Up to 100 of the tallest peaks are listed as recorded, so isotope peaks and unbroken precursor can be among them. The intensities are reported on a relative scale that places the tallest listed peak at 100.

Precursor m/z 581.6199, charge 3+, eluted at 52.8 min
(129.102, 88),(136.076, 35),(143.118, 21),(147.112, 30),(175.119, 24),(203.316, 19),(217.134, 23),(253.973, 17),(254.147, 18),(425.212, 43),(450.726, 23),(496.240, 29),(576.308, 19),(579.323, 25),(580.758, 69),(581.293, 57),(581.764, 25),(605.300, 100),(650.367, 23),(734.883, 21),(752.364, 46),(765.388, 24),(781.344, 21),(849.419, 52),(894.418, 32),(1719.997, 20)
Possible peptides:
1. ISHQLADEPFSNTGAR	0.90
PTMs: none; Monoisotopic mass: 1741.8384 Da; Intensity explained: 44%; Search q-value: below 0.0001; Source protein: Metabolite-phosphate dehydrogenase (BATR1942_12140, A0ABM5M056)
Assignments: 175.119 -> y1, 605.300 -> y6, 752.364 -> y7, 849.419 -> y8, 425.212 -> y8²⁺, 579.323 -> b5, 650.367 -> b6, 765.388 -> b7, 894.418 -> b8, 496.240 -> b9²⁺

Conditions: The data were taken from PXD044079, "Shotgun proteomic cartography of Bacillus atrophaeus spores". Sample source (organism): Bacillus atrophaeus ATCC 9372. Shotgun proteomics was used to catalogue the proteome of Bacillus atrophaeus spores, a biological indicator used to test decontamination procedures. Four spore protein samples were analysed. Conditions of this sample: strain: ATCC 9372; material: spores; extract: SDS-PAGE single band, trypsin digest. Cleaved with trypsin. The spectra were recorded on Q Exactive HF.